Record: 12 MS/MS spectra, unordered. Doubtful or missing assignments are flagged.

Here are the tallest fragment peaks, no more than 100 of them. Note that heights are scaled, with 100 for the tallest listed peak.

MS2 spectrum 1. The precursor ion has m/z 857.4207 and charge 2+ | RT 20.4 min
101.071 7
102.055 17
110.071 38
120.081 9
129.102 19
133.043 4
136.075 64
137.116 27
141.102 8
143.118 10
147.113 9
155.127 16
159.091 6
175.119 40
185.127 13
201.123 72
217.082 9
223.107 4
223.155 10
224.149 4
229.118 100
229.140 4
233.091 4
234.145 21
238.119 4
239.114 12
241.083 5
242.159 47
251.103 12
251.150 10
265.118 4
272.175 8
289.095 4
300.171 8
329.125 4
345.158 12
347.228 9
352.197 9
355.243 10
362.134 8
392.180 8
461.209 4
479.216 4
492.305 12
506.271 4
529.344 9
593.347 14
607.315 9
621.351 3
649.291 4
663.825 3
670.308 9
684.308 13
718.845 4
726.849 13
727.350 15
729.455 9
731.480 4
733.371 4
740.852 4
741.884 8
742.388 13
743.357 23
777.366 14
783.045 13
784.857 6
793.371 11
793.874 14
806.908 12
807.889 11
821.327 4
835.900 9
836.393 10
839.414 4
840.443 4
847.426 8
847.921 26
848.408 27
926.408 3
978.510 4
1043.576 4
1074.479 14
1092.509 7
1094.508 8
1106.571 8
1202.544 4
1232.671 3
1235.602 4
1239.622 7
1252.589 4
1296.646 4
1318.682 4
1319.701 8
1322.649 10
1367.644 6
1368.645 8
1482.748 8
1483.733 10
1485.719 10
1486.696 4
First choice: not identified

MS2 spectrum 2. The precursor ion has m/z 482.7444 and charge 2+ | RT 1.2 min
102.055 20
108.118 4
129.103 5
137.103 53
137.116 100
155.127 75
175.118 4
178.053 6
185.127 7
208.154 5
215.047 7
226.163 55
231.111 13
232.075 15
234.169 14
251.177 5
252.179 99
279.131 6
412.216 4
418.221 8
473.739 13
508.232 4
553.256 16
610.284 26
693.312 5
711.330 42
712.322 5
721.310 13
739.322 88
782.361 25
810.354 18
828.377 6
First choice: ER(+10.01)QEGEAK(+8.01)
Match confidence: 99%
Peaks accounted for: y1 155.127; y2 226.163; y7^2 418.221; b4 553.256; b5 610.284; b6 739.322; b7 810.354; y1-18 137.116; y2-18 208.154; b2-17 279.131; b6-18 721.310; a1 102.055; a6 711.330; a7 782.361; precursor-18^2 473.739

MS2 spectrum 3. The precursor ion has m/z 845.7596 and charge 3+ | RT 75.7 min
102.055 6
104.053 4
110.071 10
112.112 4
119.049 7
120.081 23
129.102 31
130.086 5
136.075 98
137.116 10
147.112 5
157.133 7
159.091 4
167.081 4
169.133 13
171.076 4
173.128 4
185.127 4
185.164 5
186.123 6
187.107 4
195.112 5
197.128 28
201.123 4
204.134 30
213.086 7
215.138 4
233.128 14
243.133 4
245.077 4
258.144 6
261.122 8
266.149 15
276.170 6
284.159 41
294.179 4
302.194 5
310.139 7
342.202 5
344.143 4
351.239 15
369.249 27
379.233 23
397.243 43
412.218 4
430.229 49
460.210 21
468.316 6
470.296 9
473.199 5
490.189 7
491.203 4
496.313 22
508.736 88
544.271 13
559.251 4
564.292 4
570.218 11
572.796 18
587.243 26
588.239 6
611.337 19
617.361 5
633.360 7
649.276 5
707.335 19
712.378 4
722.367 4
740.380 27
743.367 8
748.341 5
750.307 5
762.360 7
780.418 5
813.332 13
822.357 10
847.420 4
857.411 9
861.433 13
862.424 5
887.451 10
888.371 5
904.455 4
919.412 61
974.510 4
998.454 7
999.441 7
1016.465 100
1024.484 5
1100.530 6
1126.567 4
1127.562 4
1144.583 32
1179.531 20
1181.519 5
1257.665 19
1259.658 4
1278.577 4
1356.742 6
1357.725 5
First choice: (+26.02)-LGSLVDEFKELVYPPDYNPEGK
Match confidence: 90%
Peaks accounted for: y1 147.112; y2 204.134; y4 430.229; y5 544.271; y6 707.335; y7 822.357; y8 919.412; y8^2 460.210; y9 1016.465; y9^2 508.736; y10 1179.531; y19^2 1126.567; b2 197.128; b3 284.159; b4 397.243; b5 496.313; b6 611.337; b7 740.380; b8 887.451; b10 1144.583; b10^2 572.796; b11 1257.665; b12 1356.742; y1-18 129.102; y1-17 130.086; y2-18 186.123; y2-17 187.107; y4-18 412.218; y9-18 998.454; y9-17 999.441; b3-18 266.149; b4-18 379.233; b7-18 722.367; b10-17 1127.562; a1 112.112; a2 169.133; a4 369.249; a5 468.316; int(SL-28) 173.128; int(PP) 195.112; int(SL) 201.123; int(PD) 213.086; int(EL-28) 215.138; int(YP-28) 233.128; int(EL) 243.133; int(DE) 245.077; int(KE) 258.144; int(YP) 261.122; int(FK) 276.170; int(PPD) 310.139; int(ELV) 342.202; int(VDE) 344.143; int(KELV) 470.296; int(YPPD) 473.199; int(PDYN) 490.189; int(PPDYN) 587.243; imm E 102.055; imm F 120.081; imm Y 136.075

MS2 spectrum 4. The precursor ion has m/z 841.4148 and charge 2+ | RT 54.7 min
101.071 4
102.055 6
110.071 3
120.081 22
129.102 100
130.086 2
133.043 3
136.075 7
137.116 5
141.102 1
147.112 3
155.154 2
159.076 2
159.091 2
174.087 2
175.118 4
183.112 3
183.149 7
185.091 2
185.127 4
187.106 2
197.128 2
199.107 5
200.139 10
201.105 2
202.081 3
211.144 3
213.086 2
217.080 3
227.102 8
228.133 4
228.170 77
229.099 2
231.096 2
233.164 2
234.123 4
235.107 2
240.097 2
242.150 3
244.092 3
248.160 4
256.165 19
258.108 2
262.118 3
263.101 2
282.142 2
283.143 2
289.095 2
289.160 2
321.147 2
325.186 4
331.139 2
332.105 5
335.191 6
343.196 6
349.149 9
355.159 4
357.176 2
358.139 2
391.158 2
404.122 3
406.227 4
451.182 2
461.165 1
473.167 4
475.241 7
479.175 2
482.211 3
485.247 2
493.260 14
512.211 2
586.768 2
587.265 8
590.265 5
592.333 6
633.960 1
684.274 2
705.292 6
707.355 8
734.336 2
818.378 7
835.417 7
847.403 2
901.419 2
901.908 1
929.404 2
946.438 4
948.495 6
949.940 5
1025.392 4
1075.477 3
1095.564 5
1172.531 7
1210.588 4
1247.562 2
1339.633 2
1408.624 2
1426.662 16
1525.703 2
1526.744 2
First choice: (+57.02)-VVSEDFLQDVSASTK
Match confidence: 70%
Peaks accounted for: y1 147.112; y2 248.160; y3 335.191; y4 406.227; y5 493.260; y6 592.333; y7 707.355; y8 835.417; y9 948.495; y10 1095.564; y11 1210.588; y12 1339.633; y13 1426.662; b2 256.165; b3 343.196; b5 587.265; b6 734.336; y1-17 130.086; y8-17 818.378; b3-18 325.186; a1 129.102; a2 228.170; int(SA) 159.076; int(VS) 187.106; int(SE) 217.080; int(DF-28) 235.107; int(LQ) 242.150; int(QD) 244.092; int(DF) 263.101; int(SED) 332.105; int(LQD) 357.176; int(SEDF) 479.175; imm Q 101.071; imm E 102.055; imm F 120.081

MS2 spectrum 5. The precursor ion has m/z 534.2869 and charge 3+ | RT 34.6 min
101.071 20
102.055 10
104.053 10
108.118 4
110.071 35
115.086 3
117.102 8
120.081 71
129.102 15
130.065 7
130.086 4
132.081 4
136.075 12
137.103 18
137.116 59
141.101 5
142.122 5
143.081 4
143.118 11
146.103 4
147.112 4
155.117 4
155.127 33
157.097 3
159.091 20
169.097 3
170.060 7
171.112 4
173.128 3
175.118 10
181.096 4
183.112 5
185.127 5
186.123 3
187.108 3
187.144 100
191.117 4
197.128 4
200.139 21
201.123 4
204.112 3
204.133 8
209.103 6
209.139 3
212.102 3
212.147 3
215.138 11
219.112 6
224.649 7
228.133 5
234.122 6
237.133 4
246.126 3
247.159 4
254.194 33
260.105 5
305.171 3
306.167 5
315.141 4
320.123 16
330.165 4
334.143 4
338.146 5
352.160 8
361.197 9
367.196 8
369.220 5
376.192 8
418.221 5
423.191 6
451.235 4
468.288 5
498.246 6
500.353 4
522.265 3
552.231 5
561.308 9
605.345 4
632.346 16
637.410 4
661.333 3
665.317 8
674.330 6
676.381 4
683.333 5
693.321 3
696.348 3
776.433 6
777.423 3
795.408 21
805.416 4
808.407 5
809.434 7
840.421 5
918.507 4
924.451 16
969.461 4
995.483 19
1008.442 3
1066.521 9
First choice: K(+8.01)WQTMIEAHVDVK(+8.01)
Match confidence: 98%
Peaks accounted for: y1 155.127; y2 254.194; y3 369.220; y4 468.288; y5 605.345; y6 676.381; y7 805.416; y8 918.507; b5 683.333; b11^2 674.330; y1-18 137.116; b2-17 306.167; b11-18^2 665.317; imm Q 101.071; imm E 102.055; imm M 104.053; imm H 110.071; imm W 159.091

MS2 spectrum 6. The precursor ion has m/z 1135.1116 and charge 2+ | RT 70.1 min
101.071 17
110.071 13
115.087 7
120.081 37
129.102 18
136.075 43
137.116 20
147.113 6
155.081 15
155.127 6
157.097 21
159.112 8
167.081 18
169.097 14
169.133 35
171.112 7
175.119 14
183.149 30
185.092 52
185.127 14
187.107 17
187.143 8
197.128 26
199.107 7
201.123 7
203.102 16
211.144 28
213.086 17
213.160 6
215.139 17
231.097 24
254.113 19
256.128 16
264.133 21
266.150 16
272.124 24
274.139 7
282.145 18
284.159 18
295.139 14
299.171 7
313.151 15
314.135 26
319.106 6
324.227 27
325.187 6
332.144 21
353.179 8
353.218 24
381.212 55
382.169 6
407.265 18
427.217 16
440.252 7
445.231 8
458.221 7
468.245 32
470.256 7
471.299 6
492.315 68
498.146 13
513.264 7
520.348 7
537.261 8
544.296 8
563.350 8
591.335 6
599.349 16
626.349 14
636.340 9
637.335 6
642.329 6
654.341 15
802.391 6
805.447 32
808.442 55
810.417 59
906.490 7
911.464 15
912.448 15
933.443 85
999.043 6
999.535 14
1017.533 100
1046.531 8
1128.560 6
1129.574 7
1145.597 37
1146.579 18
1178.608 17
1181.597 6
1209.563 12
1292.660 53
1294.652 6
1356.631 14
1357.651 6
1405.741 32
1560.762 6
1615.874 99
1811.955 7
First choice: SVSPSPVPLLFQPDQNAPPIR(+10.01)
Match confidence: 99%
Peaks accounted for: y1 185.127; y4 492.315; y5 563.350; y7 805.447; y9 1017.533; y10 1145.597; y11 1292.660; y12 1405.741; y14 1615.874; y14^2 808.442; b2 187.107; b3 274.139; b5 458.221; b7 654.341; y10-17 1128.560; b2-18 169.097; b3-18 256.128; b4-18 353.179; b6-18 537.261; b7-18 636.340; a2 159.112; a7 626.349; int(SPS-18) 254.113; int(PSP-18) 264.133; int(APP) 266.150; int(SPS) 272.124; int(PSP) 282.145; int(VSP) 284.159; int(PLL) 324.227; int(PSPV) 381.212; int(PVPL) 407.265; int(PVPLL) 520.348; int(PLLFQ) 599.349; imm Q 101.071; imm F 120.081

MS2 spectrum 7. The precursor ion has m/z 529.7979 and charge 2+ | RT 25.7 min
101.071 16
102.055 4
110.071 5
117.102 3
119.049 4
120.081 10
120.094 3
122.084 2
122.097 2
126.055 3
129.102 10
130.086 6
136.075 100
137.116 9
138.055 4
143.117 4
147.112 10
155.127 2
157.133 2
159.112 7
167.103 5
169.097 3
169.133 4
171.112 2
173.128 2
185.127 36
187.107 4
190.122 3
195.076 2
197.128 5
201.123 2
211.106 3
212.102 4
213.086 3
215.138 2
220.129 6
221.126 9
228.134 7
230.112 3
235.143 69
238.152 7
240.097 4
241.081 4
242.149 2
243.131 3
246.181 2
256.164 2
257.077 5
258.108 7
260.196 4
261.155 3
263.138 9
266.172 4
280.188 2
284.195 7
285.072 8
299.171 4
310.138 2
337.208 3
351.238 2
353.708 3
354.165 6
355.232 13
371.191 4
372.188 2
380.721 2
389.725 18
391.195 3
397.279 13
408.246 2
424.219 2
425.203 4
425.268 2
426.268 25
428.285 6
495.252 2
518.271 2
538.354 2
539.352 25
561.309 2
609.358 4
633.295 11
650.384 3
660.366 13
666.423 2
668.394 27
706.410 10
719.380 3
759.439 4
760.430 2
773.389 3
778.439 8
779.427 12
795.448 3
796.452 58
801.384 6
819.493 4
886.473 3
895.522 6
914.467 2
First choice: YVQELAAVR(+10.01)
Match confidence: 99%
Peaks accounted for: y1 185.127; y2 284.195; y3 355.232; y4 426.268; y5 539.352; y6 668.394; y7 796.452; y8 895.522; b2 263.138; b3 391.195; y6-18 650.384; y7-18 778.439; y7-17 779.427; y7-18^2 389.725; a2 235.143; int(AV-28) 143.117; int(AV) 171.112; int(EL-28) 215.138; int(VQ) 228.134; int(QE-28) 230.112; int(QE-18) 240.097; int(AAV) 242.149; int(EL) 243.131; int(LAA) 256.164; int(QE) 258.108; int(QEL) 371.191; imm Q 101.071; imm E 102.055; imm Y 136.075

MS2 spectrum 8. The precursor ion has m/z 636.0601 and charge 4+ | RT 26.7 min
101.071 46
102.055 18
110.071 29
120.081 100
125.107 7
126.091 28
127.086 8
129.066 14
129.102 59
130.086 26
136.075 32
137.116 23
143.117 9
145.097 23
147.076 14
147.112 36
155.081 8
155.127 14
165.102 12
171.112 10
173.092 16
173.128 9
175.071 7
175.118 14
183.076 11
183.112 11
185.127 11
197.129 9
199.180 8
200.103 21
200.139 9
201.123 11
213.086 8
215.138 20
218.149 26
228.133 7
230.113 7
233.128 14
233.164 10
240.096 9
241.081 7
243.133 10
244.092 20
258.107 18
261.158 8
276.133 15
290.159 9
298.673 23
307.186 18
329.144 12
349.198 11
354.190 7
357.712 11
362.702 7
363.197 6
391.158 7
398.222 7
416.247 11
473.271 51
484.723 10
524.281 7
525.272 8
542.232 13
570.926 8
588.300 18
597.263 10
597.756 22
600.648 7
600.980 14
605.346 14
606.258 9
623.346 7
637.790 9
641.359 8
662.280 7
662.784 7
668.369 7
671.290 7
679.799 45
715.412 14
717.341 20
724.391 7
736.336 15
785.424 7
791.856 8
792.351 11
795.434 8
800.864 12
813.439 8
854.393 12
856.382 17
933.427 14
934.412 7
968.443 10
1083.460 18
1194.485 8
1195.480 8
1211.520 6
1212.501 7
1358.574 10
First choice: K(+42.01)KDQVTAQEIFQDNHEDGPTAK
Match confidence: 50%
Competing matches: KK(+42.01)DQVTAQEIFQDNHEDGPTAK, 35%
Too few site-determining ions to place the modification firmly.
Peaks accounted for (top candidate): y1 147.112; y2 218.149; y4 416.247; y5 473.271; y6 588.300; y7 717.341; y8 854.393; y9 968.443; y9^2 484.723; y10 1083.460; y10^2 542.232; y11 1211.520; y11^2 606.258; y12 1358.574; y12^2 679.799; y13^2 736.336; y14^2 800.864; b5 641.359; b7 813.439; b13^3 525.272; y1-18 129.102; y1-17 130.086; y2-18 200.139; y2-17 201.123; y5-18^2 228.133; y11-17 1194.485; y11-18^2 597.263; y11-17^2 597.756; y12-17^2 671.290; y14-18^2 791.856; y14-17^2 792.351; y15-17^2 856.382; b4-18 524.281; b5-18 623.346; b6-18 724.391; b6-18^2 362.702; b6-17^2 363.197; b7-18 795.434; b7-18^2 398.222; a1 143.117; int(GP-28) 127.086; int(TA-28) 145.097; int(GP) 155.081; int(TA) 173.092; int(AQ) 200.103; int(EI-28) 215.138; int(QE-28) 230.113; int(IF-28) 233.164; int(QE-18) 240.096; int(EI) 243.133; int(DQ) 244.092; int(QE) 258.107; int(IF) 261.158; int(FQ) 276.133; int(AQE) 329.144; int(FQD) 391.158; imm Q 101.071; imm E 102.055; imm H 110.071; imm F 120.081; imm K(ac)-17 126.091; y11-17 isotope 1195.480

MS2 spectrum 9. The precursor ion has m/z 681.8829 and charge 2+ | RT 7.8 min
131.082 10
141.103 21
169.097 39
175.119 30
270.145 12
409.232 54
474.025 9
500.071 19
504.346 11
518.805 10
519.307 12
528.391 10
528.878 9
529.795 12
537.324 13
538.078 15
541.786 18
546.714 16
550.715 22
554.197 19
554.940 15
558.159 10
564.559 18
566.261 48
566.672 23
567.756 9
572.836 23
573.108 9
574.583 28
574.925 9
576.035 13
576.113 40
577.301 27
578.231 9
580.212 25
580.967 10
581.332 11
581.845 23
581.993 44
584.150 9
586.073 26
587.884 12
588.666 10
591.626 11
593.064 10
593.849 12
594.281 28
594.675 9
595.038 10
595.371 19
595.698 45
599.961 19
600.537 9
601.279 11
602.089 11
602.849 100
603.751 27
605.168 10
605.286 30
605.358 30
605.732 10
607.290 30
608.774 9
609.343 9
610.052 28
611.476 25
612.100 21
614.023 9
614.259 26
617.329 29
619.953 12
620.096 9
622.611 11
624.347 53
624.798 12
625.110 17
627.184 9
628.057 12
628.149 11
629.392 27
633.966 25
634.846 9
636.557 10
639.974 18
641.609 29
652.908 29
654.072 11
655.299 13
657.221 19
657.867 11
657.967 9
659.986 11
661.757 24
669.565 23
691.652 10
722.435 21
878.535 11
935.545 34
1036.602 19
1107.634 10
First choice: SAPATGGVK(+57.02)KPHR
Match confidence: 75%
Peaks accounted for: y1 175.119; y3 409.232; y4 537.324; y5 722.435; y7 878.535; y8 935.545; y9 1036.602; y9^2 518.805; y10 1107.634; y11^2 602.849; y11-18^2 593.849; a2 131.082; y9^2 isotope 519.307

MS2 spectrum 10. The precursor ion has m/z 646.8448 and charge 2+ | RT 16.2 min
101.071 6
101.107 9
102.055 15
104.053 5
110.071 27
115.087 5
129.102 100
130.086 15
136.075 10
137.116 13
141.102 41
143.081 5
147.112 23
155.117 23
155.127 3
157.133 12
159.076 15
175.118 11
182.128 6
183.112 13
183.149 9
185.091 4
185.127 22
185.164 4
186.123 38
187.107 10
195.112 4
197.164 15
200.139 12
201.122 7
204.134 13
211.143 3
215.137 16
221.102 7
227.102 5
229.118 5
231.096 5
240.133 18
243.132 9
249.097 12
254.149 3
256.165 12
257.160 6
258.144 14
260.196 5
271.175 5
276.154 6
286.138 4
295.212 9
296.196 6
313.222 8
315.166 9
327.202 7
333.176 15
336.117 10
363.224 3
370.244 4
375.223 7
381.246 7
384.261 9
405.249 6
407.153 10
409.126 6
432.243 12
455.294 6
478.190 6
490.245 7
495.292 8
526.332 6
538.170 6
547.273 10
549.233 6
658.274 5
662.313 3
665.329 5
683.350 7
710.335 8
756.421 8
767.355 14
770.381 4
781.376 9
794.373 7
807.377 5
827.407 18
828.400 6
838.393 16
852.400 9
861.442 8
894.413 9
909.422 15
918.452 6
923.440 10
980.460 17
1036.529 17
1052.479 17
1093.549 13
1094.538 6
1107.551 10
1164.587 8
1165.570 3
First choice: KALAAAGYDVE(+57.02)K
Match confidence: 45%
Competing matches: KALAAAGYDVEK(+57.02), 25%
Too few site-determining ions to place the modification firmly.
Peaks accounted for (top candidate): y1 147.112; y2 333.176; y3 432.243; y4 547.273; y5 710.335; y6 767.355; y7 838.393; y8 909.422; y9 980.460; y10 1093.549; y11 1164.587; b2 200.139; b3 313.222; b4 384.261; b5 455.294; b6 526.332; b9 861.442; y1-18 129.102; y1-17 130.086; y2-18 315.166; b2-18 182.128; b2-17 183.112; b3-18 295.212; b3-17 296.196; a1 101.107; int(ALA) 256.165; int(ALAA) 327.202; int(GYD) 336.117; int(AGYD) 407.153; imm Y 136.075

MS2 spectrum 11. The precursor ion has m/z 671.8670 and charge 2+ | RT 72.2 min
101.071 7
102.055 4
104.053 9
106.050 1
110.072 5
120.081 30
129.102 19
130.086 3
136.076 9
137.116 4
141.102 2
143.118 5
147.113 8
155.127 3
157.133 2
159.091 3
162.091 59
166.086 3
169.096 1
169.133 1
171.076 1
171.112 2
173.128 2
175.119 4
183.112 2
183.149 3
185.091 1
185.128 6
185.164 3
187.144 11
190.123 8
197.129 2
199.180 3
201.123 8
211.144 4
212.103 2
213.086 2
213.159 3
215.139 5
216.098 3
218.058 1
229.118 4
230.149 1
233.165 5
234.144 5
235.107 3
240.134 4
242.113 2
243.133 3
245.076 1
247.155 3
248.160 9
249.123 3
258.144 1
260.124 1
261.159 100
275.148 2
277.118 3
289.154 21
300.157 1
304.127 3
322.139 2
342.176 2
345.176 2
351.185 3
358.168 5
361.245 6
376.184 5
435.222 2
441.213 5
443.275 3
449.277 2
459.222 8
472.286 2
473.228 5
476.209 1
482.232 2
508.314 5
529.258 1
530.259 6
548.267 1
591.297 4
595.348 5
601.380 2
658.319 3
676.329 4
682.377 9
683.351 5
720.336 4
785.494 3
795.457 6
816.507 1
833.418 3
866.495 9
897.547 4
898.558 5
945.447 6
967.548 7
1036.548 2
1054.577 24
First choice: (+26.02)-VYSTALSSFLTK
Match confidence: 85%
Peaks accounted for: y1 147.113; y2 248.160; y3 361.245; y4 508.314; y5 595.348; y6 682.377; y7 795.457; y8 866.495; y9 967.548; y10 1054.577; b2 289.154; b3 376.184; b5 548.267; y1-18 129.102; y1-17 130.086; y2-18 230.149; b4-18 459.222; b5-18 530.259; a2 261.159; int(AL-28) 157.133; int(LS-28) 173.128; int(LS-18) 183.112; int(AL) 185.128; int(LT-28) 187.144; int(LT-18) 197.129; int(LS) 201.123; int(LT) 215.139; int(SF) 235.107; int(STA-18) 242.113; int(STA) 260.124; int(SSF-18) 304.127; int(SSF) 322.139; int(LSSF) 435.222; imm F 120.081; imm Y 136.076

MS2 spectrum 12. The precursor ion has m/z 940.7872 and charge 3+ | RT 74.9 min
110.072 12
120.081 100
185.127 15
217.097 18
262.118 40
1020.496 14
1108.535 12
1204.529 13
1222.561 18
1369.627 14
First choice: FNLDLTHPVEDGIFDSGNFEQFLR(+10.01)
Match confidence: 60%
Peaks accounted for: y1 185.127; y8 1020.496; y10 1222.561; y11 1369.627; b2 262.118; y10-18 1204.529; imm H 110.072; imm F 120.081

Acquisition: The sample under study is from Homo sapiens. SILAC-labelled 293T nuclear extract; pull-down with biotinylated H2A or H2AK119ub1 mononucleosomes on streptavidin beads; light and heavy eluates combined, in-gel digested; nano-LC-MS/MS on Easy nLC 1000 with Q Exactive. The protein sample was treated with trypsin for digestion. Setup: Q Exactive, HCD.